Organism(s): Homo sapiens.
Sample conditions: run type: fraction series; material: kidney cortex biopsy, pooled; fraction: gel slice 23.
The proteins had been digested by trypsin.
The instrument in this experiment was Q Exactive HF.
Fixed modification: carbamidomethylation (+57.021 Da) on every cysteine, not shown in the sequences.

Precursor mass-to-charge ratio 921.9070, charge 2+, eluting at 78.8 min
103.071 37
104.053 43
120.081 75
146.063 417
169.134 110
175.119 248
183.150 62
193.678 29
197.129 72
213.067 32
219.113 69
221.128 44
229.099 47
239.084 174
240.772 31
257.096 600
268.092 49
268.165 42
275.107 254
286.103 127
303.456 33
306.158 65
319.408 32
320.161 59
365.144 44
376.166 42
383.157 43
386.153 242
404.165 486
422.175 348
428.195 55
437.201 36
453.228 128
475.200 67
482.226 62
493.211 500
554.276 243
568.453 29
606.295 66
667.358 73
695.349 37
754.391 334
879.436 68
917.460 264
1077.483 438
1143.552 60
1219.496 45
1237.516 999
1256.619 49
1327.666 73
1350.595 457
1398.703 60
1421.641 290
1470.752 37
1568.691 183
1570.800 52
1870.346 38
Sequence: (+26.02)-M(+15.99)TFALCCYSLTFMR - favoured
Peaks accounted for:
103.071 37 ?
104.053 43 Imm-M
120.081 75 Imm-F
146.063 417 a1
169.134 110 ?
175.119 248 y1
183.150 62 ?
193.678 29 ?
197.129 72 ?
213.067 32 ?
219.113 69 internal-FA
221.128 44 ?
229.099 47 ?
239.084 174 ?
240.772 31 ?
257.096 600 b2-H2O
268.092 49 ?
268.165 42 ?
275.107 254 b2
286.103 127 ?
303.456 33 ?
306.158 65 y2
319.408 32 ?
320.161 59 internal-TFA
365.144 44 ?
376.166 42 ?
383.157 43 ?
386.153 242 ?
404.165 486 b3-H2O
422.175 348 b3
428.195 55 ?
437.201 36 ?
453.228 128 y3
475.200 67 b4-H2O
482.226 62 ?
493.211 500 b4
554.276 243 y4
568.453 29 ?
606.295 66 b5
667.358 73 y5
695.349 37 ?
754.391 334 y6
879.436 68 ?
917.460 264 y7
1077.483 438 y8
1143.552 60 ?
1219.496 45 y9-H2O
1237.516 999 y9
1256.619 49 ?
1327.666 73 ?
1350.595 457 y10
1398.703 60 ?
1421.641 290 y11
1470.752 37 ?
1568.691 183 y12
1570.800 52 ?
1870.346 38 ?